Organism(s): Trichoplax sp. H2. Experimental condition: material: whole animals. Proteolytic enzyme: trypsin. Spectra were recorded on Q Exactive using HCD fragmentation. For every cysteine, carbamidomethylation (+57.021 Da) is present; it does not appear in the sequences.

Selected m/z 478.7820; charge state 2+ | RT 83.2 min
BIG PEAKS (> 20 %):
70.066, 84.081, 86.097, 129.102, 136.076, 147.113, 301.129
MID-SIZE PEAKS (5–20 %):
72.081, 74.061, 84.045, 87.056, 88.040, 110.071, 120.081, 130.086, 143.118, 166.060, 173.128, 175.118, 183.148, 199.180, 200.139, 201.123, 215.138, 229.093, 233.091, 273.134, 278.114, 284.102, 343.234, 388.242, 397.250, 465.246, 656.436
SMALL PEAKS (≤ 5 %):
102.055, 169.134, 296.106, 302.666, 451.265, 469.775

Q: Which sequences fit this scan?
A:
1. YHSIIPVK (0.99)

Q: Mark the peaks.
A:
86.097: L/I immonium
136.076: Y immonium
70.066: P immonium
129.102: y1-H2O
147.113: y1
84.081: K-NH3 immonium
301.129: b2
130.086: y1-NH3
110.071: H immonium
72.081: V immonium
343.234: y3
201.123: internal SI
397.250: y7^2+
173.128: internal SI-CO
656.436: y6
388.242: y7-H2O^2+
273.134: a2
451.265: internal HSII
469.775: p-H2O^2+

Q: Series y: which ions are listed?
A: y1, y3, y6 and y7.

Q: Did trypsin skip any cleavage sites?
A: No, none.

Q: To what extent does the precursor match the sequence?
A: Against the calculated m/z of 478.7818, the error is +0.4 ppm.